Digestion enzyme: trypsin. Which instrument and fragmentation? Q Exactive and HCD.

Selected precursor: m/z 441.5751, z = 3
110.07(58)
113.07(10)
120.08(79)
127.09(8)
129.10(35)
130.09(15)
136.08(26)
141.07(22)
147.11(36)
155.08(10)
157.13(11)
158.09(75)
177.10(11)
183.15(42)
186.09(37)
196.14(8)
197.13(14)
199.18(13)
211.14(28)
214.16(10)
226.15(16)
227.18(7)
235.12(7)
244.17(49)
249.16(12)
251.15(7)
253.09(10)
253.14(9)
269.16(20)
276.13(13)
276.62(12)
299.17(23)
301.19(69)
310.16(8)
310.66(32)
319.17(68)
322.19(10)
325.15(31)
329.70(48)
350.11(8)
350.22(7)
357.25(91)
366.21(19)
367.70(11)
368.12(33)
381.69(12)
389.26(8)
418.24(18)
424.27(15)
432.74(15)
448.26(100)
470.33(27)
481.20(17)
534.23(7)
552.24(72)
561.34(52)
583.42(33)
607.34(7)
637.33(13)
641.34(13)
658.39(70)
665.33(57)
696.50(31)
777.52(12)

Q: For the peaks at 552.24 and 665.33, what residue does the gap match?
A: Spacing 113.09 -> leucine or isoleucine (L/I), residue mass 113.08.

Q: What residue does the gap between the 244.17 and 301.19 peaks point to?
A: That is a gap of 57.02, so it matches glycine (G) (residue mass 57.02).

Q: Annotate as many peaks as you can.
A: 147.11 is y(1); 244.17 is y(2); 301.19 is y(3); 448.26 is y(4); 561.34 is y(5); 658.39 is y(6); 329.70 is y(6)²⁺; 322.19 is b(3); 552.24 is b(5); 276.62 is b(5)²⁺; 665.33 is b(6); 381.69 is b(7)²⁺; 129.10 is y(1)-H2O; 130.09 is y(1)-NH3; 226.15 is y(2)-H2O; 534.23 is b(5)-H2O; 157.13 is a(2); 637.33 is a(6); 127.09 is int GP-CO; 155.08 is int GP; 183.15 is int LP-CO; 211.14 is int LP; 251.15 is int LH; 253.09 is int HD; 368.12 is int HDD; 481.20 is int LHDD; 110.07 is imm H; 120.08 is imm F

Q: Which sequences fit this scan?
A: ALHDDLPLFGPK
Probability: 99%
Alternatives: none close

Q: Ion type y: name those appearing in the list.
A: y1, y2, y3, y4, y5 and y6.

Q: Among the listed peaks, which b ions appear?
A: b3, b5, b6 and b7.

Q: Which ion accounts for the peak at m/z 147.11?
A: m/z 147.11 is identified as y(1), representing the last residue (K), charge 1+.

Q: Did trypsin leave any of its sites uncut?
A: No missed cleavages.